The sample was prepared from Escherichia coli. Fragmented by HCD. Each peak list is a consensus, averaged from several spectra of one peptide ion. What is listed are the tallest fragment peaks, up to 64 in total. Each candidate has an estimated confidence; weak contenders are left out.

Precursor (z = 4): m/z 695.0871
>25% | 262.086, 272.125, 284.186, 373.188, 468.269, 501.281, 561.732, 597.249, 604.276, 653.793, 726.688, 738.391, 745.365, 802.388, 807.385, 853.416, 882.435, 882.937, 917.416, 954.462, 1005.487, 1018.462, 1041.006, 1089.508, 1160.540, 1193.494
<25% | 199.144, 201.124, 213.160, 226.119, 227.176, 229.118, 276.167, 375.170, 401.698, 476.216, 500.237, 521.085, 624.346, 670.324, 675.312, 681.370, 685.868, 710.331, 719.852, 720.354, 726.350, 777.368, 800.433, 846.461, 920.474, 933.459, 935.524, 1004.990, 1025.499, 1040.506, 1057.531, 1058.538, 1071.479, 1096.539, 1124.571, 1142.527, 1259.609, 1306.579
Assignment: NM(+15.99)ITGAAQM(+15.99)DGAILVVAATDGPM(+15.99)PQTR (99%)
Mods: oxidation on M2, oxidation on M9 and oxidation on M23 | Chemical formula: C114H193N33O41S3 | Monoisotopic mass: 2776.3194 Da | Share of listed intensity explained: 48% | Bonds covered: 16 of 26 | Order not shown by the fragments: N1-M2, G5-A6, Q8-A12, L14-V15, P22-M23, P24-Q25, T26-R27
Fragment annotation: y2+ = 276.167 | y4+ = 501.281 | y6+ = 745.365 | y6++ = 373.188 | y7+ = 802.388 | y7++ = 401.698 | y8+ = 917.416 | y9+ = 1018.462 | y10+ = 1089.508 | y11+ = 1160.540 | y12+ = 1259.609 | b2+ = 262.086 | b3+ = 375.170 | b4+ = 476.216 | b6+ = 604.276 | b7+ = 675.312 | b12+ = 1193.494 | b13+ = 1306.579 | y6-CH4SO+ = 681.370 | y7-CH4SO+ = 738.391 | y8-CH4SO+ = 853.416 | y9-CH4SO+ = 954.462 | y10-CH4SO+ = 1025.499 | y11-CH4SO+ = 1096.539 | y11-H2O+ = 1142.527